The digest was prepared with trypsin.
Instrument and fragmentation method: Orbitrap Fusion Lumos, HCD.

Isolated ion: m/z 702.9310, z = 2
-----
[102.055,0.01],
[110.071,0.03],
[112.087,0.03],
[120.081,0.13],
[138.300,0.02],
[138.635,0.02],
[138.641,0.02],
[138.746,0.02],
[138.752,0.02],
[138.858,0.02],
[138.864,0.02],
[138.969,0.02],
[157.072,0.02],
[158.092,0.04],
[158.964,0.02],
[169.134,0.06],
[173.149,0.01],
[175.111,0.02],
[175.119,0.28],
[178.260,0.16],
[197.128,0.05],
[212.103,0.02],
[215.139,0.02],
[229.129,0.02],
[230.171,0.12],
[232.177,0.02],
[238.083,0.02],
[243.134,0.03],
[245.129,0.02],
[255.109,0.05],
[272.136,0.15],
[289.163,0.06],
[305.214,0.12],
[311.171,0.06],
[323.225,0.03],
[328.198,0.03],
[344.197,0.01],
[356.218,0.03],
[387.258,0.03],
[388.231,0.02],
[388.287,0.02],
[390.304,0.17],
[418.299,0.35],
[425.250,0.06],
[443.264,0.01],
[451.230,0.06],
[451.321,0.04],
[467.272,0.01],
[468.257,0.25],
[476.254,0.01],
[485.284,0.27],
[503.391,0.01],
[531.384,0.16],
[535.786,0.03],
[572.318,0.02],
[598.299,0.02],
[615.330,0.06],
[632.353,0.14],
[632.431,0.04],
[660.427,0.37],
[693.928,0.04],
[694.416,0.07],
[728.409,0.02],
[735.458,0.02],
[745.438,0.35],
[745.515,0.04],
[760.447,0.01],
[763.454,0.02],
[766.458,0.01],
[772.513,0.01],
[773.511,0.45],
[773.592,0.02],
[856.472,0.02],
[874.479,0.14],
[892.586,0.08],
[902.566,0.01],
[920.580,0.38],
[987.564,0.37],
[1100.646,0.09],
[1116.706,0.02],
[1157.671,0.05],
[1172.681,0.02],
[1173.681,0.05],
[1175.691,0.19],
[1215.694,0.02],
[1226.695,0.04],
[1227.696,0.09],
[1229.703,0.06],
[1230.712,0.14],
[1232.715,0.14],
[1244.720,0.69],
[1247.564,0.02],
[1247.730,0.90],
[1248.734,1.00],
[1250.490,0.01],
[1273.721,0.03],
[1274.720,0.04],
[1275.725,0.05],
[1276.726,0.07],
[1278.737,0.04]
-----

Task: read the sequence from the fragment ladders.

The uncharged mass of the precursor at m/z 702.9310 (2+) is 1403.847 Da.

In the y series, reading runs from the C-terminus and begins at water plus a proton (19.018):
y1 175.119: +156.101 = R
y2 289.163: +114.044 = N
y3 388.231: +99.068 = V
y4 485.284: +97.053 = P
y5 632.353: +147.069 = F
y6 745.438: +113.085 = L/I
y7 874.479: +129.041 = E
y8 987.564: +113.085 = L/I
MH+ exceeds the last y ion by 417.29, corresponding to L/I with the terminal +304.21

Beginning at a proton (1.007), read the b ions from the N-terminus:
b1 418.299: +417.292 = L/I with the terminal +304.21
b2 531.384: +113.085 = L/I
b3 660.427: +129.043 = E
b4 773.511: +113.084 = L/I
b5 920.580: +147.069 = F
b7 1116.706: +196.126 = maybe P + V; order not shown
Gap between the last b ion and the whole peptide (MH+, less water): 270.14 = maybe N + R; order not shown

The matched peptide reads (+304.21)-LLELFPVNR and has a calculated mass of 1403.846 Da. The steps do not tell L from I, so the letters chosen there are not shown by the ladders.

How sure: almost certain
Assigned peaks: 773.511: b4; 920.580: b5; 660.427: b3; 987.564: y8; 418.299: b1; 745.438: y6; 175.119: y1; 485.284: y4; 468.257: y4-NH3; 390.304: a1; 531.384: b2; 272.136: y2-NH3; 632.353: y5; 874.479: y7; 120.081: immonium F; 305.214: tag ion; 892.586: a5; 694.416: parent-NH3++; 169.134: int. PV-CO; 289.163: y2; 615.330: y5-NH3; 311.171: int. PVN; 197.128: int. PV; 693.928: parent-H2O++; 745.515: a4; 158.092: y1-NH3; 632.431: a3; 112.087: immonium R-NH3; 243.134: int. LE; 356.218: int. LEL; 388.231: y3; 856.472: y7-H2O; 728.409: y6-NH3; 1116.706: b7; 215.139: int. LE-CO; 245.129: int. FP; 503.391: a2; 102.055: immonium E; 902.566: b5-H2O; 344.197: int. FPV; 467.272: y4-H2O